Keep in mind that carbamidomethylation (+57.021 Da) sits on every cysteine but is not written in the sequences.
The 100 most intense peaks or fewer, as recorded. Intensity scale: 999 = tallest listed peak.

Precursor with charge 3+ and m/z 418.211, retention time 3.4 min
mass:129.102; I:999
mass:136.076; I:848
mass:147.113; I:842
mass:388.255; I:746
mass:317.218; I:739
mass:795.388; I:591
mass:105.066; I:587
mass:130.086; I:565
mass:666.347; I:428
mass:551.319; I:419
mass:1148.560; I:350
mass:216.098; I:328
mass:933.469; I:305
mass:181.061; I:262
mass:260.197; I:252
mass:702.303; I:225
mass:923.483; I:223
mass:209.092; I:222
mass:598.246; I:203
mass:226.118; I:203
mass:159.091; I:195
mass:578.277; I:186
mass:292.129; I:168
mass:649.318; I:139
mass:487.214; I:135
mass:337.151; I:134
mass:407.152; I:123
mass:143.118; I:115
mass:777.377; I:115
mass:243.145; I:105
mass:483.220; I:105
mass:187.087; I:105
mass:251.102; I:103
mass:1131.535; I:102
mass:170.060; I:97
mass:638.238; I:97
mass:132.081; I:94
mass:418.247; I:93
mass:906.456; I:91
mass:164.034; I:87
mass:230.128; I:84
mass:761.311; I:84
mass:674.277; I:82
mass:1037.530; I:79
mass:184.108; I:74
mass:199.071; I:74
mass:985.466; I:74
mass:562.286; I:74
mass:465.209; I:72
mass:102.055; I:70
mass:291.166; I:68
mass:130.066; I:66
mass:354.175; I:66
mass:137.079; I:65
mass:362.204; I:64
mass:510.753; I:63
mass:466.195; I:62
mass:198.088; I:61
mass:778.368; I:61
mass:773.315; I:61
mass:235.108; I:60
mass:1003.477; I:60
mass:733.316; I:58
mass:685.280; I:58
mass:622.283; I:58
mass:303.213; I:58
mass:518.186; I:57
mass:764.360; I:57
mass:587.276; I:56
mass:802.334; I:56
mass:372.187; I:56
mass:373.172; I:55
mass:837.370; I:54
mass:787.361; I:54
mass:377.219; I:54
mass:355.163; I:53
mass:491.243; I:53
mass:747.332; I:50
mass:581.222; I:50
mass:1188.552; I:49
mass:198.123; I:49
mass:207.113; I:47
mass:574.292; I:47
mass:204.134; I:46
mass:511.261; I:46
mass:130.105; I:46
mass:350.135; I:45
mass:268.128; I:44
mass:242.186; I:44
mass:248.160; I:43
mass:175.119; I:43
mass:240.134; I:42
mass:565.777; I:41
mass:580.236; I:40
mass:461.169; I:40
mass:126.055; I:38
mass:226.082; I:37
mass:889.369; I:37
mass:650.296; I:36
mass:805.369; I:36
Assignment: SQNKEDYAGLK
Reliability: 99%
Not ruled out: none in contention
Chemical formula: C53H85N15O20 | Calculated monoisotopic mass: 1251.6095 Da | Bond coverage: 9 of 10 | Precursor neutral mass: 1251.611 Da
Annotated peaks: 102.055 -> E immonium; 129.102 -> y1-H2O; 130.086 -> y1-NH3; 130.105 -> y1-H2O 13C; 136.076 -> Y immonium; 137.079 -> Y immonium 13C; 147.113 -> y1; 198.088 -> b2-H2O; 199.071 -> b2-NH3; 207.113 -> int YA-CO; 216.098 -> b2; 235.108 -> int YA; 242.186 -> y2-H2O; 243.145 -> int NK; 260.197 -> y2; 292.129 -> int YAG; 317.218 -> y3; 350.135 -> int DYA; 354.175 -> int NKE-H2O; 355.163 -> int KED-H2O; 372.187 -> int NKE; 373.172 -> int KED; 388.255 -> y4; 487.214 -> int NKED; 510.753 -> y9-NH3 2+; 551.319 -> y5; 574.292 -> y10-H2O 2+; 587.276 -> b5; 649.318 -> y6-NH3; 666.347 -> y6; 685.280 -> b6-NH3; 702.303 -> b6; 777.377 -> y7-H2O; 778.368 -> y7-NH3; 795.388 -> y7; 906.456 -> y8-NH3; 923.483 -> y8; 1037.530 -> y9; 1148.560 -> y10-NH3

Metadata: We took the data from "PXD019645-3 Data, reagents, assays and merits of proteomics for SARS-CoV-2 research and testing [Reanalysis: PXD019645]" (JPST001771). Recorded for this sample: material: cells. For digestion, trypsin was used. Instrument = Orbitrap Fusion Lumos.